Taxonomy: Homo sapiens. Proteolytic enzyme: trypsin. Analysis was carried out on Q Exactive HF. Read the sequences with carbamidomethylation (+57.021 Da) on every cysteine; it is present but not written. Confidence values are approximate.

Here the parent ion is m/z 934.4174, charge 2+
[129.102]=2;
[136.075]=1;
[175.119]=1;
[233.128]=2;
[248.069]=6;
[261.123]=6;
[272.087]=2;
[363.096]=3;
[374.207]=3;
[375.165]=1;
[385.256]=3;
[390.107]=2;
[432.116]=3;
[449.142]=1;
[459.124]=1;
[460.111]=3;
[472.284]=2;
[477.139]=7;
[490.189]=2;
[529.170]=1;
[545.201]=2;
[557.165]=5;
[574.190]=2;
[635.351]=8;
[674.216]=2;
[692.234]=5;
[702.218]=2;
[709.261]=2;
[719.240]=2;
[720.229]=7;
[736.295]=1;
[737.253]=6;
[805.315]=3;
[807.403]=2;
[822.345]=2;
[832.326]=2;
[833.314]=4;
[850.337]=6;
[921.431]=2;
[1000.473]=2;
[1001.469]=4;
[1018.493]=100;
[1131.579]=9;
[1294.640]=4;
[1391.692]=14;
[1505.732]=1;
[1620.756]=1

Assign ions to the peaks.
y1 +R = 175.119, y3 +PL = 385.256, y4 +S = 472.284, y5 +Y = 635.351, y7 +GD = 807.403, y8 +N = 921.431, y9 +P = 1018.493, y10 +I = 1131.579, y11 +Y = 1294.640, y12 +P = 1391.692, y13 +N = 1505.732, y14 +D = 1620.756, b2 +SC = 248.069, b3 +D = 363.096, b4 +N = 477.139, b5 +P = 574.190, b6 +Y = 737.253, b7 +I = 850.337, y9-18 = 1000.473, y9-17 = 1001.469, b4-18 = 459.124, b4-17 = 460.111, b5-17 = 557.165, b6-18 = 719.240, b6-17 = 720.229, b7-18 = 832.326, b7-17 = 833.314, a4 = 449.142, a6 = 709.261, a7 = 822.345, internal PY-28 = 233.128, internal PY = 261.123, internal PYI = 374.207, internal NPY = 375.165, internal CDN = 390.107, internal DNPY = 490.189, imm(Y) = 136.075

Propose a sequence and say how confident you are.
SCDNPYIPNGDYSPLR
Estimated probability: 99%

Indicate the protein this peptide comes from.
Complement factor H (CFH, P08603), residues 266 to 281.

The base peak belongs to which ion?
You are looking at y9 at m/z 1018.493, which corresponds to the last 9 residues (PNGDYSPLR), charge 1+.

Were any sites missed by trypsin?
Zero missed sites.

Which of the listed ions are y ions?
y1, y3, y4, y5, y7, y8, y9, y10, y11, y12, y13 and y14.